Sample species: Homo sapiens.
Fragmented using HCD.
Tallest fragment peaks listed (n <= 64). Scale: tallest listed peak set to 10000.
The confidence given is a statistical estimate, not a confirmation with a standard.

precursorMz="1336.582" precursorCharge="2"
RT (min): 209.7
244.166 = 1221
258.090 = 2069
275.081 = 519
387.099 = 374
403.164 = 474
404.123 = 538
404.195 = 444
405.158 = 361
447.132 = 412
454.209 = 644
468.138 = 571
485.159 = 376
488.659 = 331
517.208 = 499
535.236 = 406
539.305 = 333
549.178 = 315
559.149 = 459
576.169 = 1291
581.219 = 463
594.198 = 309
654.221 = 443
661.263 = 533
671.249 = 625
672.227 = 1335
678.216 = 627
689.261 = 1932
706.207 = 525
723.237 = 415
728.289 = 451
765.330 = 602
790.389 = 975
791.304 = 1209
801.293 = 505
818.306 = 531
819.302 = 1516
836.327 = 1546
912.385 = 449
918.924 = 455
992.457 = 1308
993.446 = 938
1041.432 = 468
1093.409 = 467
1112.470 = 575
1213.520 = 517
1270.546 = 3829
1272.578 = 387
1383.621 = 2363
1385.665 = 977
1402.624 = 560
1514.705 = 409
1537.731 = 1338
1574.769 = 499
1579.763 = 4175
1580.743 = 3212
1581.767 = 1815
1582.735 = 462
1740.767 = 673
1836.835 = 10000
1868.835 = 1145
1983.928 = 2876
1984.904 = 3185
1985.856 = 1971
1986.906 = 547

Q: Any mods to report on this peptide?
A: Yes. Mods: carbamidomethylation on C4, carbamidomethylation on C9 and carbamidomethylation on C21.

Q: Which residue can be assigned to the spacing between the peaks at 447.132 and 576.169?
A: A gap of 129.037 fits glutamate (E), residue mass 129.043.

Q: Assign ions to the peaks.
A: y2 +PK at 244.166, y3 +C[Carbamidomethyl] at 404.195, y4 +M at 535.236, y6 +TE at 765.330, y7 +F at 912.385, y8 +E at 1041.432, y9 +A at 1112.470, y10 +T at 1213.520, y11 +G at 1270.546, y12 +L at 1383.621, y14 +PV at 1579.763, y14²⁺ at 790.389, y16 +PC[Carbamidomethyl] at 1836.835, y16²⁺ at 918.924, y17 +F at 1983.928, y17²⁺ at 992.457, b4 at 447.132, b5 +E at 576.169, b6 +I at 689.261, b7 +F at 836.327, b9 +PC[Carbamidomethyl] at 1093.409, b12 +PVL at 1402.624, b5-NH3 at 559.149, b6-H2O at 671.249, b6-NH3 at 672.227, b7-H2O at 818.306, b7-NH3 at 819.302, a6 at 661.263, int PC[Carbamidomethyl] at 258.090, int NC[Carbamidomethyl] at 275.081, int C[Carbamidomethyl]EI at 403.164, int NC[Carbamidomethyl]E at 404.123, int FPC[Carbamidomethyl] at 405.158, int PC[Carbamidomethyl]PV at 454.209, int NC[Carbamidomethyl]EI at 517.208

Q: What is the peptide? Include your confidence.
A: GDNC[Carbamidomethyl]EIFPC[Carbamidomethyl]PVLGTAEFTEMC[Carbamidomethyl]PK - near certain, 99%

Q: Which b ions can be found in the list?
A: b4, b5, b6, b7, b9 and b12.

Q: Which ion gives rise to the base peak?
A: Peak m/z 1836.835 -> y16: the last 16 residues (PCPVLGTAEFTEMCPK), charge 1+.